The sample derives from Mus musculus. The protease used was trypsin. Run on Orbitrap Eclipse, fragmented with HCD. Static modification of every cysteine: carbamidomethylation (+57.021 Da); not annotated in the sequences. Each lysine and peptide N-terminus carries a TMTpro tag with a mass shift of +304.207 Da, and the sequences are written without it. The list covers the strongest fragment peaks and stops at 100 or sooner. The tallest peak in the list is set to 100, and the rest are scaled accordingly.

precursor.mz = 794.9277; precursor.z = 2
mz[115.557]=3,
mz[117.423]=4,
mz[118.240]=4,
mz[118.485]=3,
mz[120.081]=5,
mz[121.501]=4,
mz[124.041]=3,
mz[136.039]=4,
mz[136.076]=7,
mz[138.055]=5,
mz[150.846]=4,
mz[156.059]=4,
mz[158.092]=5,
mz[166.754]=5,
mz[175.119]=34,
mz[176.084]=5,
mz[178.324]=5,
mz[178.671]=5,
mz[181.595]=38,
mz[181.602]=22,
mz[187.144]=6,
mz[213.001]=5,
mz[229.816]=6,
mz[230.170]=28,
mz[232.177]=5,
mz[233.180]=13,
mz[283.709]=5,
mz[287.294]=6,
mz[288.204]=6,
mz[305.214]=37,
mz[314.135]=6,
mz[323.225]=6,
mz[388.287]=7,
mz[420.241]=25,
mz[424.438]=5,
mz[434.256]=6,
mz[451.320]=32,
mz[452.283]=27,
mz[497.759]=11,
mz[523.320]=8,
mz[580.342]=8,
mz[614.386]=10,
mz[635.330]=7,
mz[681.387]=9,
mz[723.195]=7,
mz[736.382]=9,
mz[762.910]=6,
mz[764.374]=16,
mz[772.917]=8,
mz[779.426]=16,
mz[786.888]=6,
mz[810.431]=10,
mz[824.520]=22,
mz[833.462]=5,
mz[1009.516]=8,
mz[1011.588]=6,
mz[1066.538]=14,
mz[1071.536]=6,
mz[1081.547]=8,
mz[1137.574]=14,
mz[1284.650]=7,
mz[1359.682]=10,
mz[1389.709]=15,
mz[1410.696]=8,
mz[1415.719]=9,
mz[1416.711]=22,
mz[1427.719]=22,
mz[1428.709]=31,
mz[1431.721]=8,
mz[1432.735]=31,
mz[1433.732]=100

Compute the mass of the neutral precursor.
Multiplying (m/z − 1.00728) by 2 gives a neutral mass of 1587.841 Da.

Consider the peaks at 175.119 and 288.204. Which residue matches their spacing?
The spacing of 113.085 matches leucine or isoleucine (L/I), whose residue mass is 113.084.

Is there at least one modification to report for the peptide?
Modifications to report: none.

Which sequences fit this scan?
FAGTETTSTTLR, 0.99

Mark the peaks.
120.081 imm(F); 158.092 y1-17; 175.119 y1; 288.204 y2; 305.214 tag ion; 452.283 b1; 523.320 b2; 580.342 b3; 681.387 b4; 779.426 y7; 810.431 b5; 1009.516 y9; 1066.538 y10; 1081.547 b8-18; 1137.574 y11

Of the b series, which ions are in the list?
b1, b2, b3, b4 and b5.

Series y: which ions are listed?
y1, y2, y7, y9, y10 and y11.